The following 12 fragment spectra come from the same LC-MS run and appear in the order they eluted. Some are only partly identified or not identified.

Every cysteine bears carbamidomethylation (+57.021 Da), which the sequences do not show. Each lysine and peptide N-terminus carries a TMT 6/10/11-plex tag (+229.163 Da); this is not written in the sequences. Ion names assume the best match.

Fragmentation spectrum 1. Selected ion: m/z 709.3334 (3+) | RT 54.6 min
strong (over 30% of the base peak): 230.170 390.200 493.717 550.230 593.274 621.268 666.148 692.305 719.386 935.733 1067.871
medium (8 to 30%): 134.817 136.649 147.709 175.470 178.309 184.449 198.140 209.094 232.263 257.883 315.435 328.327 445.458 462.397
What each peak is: nothing assigned
Proposed peptide: not identified
Precursor neutral mass: 2124.978 Da

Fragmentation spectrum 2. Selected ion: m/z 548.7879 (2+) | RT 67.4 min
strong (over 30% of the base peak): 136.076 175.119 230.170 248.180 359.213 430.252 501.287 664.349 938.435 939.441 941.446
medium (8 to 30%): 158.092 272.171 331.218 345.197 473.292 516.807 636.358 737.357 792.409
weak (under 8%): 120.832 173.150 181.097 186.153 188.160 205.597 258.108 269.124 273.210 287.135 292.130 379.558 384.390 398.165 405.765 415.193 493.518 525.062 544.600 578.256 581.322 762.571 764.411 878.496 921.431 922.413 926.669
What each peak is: nothing assigned
Proposed peptide: not identified
Precursor neutral mass: 1095.561 Da

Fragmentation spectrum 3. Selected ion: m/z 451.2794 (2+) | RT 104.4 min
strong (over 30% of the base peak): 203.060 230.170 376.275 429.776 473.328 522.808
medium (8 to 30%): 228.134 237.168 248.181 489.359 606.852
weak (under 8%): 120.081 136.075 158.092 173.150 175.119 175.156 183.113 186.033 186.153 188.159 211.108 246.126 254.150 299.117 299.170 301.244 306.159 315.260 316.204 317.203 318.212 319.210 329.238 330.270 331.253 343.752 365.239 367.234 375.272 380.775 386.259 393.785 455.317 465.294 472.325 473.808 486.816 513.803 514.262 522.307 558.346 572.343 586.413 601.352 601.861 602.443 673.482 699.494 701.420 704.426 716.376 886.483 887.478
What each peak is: nothing assigned
Proposed peptide: no confident match
Precursor neutral mass: 900.544 Da

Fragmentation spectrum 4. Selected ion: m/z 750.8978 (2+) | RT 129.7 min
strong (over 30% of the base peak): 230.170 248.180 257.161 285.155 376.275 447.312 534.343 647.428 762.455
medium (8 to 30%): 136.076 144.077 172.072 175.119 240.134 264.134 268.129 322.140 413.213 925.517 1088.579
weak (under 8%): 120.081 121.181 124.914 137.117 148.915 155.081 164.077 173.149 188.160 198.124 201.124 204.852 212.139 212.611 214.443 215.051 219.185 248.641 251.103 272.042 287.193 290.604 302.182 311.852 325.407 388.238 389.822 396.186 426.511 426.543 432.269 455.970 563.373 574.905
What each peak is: nothing assigned
Proposed peptide: no peptide assigned
Precursor neutral mass: 1499.781 Da

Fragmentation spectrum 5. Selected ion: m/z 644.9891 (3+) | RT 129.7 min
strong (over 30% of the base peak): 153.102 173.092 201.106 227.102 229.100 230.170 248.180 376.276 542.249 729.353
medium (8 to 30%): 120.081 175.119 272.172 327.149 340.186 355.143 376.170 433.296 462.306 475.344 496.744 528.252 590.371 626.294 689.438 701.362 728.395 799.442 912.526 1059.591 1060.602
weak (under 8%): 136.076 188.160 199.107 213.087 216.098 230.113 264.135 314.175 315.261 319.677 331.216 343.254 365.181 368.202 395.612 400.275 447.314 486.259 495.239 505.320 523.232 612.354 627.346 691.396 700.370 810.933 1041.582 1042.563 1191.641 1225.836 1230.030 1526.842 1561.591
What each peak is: nothing assigned
Proposed peptide: unassigned
Precursor neutral mass: 1931.945 Da

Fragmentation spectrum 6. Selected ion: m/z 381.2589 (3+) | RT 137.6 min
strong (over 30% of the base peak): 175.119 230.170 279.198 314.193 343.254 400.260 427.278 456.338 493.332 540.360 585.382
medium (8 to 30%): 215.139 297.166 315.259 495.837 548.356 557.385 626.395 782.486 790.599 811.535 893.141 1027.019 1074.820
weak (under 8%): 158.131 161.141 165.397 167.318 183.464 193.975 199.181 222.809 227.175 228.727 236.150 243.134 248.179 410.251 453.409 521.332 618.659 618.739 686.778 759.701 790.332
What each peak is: nothing assigned
Proposed peptide: no confident match
Precursor neutral mass: 1140.755 Da

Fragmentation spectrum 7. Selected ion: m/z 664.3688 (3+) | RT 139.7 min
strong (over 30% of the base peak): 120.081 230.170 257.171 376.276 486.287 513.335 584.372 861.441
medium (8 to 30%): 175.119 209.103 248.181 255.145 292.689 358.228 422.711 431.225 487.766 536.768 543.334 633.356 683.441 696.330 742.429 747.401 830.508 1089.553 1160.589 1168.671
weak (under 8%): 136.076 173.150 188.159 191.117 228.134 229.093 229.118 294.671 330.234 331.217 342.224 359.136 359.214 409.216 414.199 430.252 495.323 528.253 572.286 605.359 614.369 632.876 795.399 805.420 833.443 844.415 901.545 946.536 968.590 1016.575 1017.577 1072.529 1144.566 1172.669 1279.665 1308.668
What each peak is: nothing assigned
Proposed peptide: none found
Precursor neutral mass: 1990.085 Da

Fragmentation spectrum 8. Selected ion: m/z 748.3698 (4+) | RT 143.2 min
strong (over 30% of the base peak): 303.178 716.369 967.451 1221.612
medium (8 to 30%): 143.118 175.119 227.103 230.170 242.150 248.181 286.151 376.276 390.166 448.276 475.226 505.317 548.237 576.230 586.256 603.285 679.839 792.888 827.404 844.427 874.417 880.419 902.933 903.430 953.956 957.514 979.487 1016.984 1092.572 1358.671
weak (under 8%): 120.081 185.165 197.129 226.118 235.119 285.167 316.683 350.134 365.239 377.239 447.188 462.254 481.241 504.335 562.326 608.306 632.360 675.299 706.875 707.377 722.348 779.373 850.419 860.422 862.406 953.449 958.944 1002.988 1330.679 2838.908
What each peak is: nothing assigned
Proposed peptide: unidentified
Precursor neutral mass: 2989.450 Da

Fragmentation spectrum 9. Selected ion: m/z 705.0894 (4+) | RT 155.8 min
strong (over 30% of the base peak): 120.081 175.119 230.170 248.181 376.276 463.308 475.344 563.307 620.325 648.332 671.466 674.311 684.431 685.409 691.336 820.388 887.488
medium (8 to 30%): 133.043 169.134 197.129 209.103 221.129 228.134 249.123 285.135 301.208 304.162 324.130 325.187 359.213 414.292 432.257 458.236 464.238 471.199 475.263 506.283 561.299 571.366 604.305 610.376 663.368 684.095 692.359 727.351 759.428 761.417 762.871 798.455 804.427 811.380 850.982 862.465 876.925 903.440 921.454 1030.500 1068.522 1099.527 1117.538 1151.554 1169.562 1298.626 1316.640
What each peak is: nothing assigned
Proposed peptide: no confident match
Precursor neutral mass: 2816.328 Da

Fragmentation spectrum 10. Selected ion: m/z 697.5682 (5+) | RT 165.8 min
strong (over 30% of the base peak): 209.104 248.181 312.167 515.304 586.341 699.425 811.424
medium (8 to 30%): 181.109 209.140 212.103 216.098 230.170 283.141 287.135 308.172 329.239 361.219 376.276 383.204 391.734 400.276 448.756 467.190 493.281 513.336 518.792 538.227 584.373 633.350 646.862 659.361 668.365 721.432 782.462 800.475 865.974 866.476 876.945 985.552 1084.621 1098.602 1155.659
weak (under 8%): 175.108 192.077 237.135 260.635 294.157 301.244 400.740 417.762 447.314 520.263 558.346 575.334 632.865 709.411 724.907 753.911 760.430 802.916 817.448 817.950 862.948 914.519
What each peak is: nothing assigned
Proposed peptide: no confident match
Precursor neutral mass: 3482.805 Da

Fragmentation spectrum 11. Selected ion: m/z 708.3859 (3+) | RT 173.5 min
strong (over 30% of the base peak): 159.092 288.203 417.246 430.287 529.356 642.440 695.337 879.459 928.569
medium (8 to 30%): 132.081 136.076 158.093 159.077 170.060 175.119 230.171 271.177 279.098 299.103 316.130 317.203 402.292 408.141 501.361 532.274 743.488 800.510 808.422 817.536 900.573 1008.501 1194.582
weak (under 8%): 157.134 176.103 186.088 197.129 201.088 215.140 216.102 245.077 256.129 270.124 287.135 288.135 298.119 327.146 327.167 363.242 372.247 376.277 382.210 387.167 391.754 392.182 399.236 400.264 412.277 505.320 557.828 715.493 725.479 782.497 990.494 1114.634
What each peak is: nothing assigned
Proposed peptide: unknown
Precursor neutral mass: 2122.136 Da
A peptide near this m/z would explain some peaks: SLVLTGQWEALYDEIR [z=3] - y1+ 175.12, y2+ 288.20, y3+ 417.25, b2+ 430.29, b3+ 529.36, y4+ 532.27, b4+ 642.44, y5+ 695.34, b5+ 743.49, b6+ 800.51, y6+ 808.42, y7+ 879.46, b7+ 928.57, y8+ 1008.50, y9+ 1194.58

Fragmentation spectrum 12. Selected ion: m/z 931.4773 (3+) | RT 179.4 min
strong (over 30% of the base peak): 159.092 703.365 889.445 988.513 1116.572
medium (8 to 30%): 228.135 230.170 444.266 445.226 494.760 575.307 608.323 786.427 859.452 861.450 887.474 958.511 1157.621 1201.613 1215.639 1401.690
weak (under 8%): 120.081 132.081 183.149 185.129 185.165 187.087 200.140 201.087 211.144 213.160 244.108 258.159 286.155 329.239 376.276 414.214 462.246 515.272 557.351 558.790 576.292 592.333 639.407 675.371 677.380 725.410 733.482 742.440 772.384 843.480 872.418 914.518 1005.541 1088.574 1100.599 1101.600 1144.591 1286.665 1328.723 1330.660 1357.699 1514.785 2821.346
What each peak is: nothing assigned
Proposed peptide: none found
Precursor neutral mass: 2791.410 Da

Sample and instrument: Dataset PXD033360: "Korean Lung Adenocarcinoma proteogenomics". Sample species: Homo sapiens. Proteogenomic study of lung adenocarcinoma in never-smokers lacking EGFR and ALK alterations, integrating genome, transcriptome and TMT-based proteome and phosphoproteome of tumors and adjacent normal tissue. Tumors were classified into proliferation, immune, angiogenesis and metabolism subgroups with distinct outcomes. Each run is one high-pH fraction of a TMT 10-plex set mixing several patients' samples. Digestion was done with trypsin. Tandem mass spectra were obtained on Q Exactive by means of HCD fragmentation.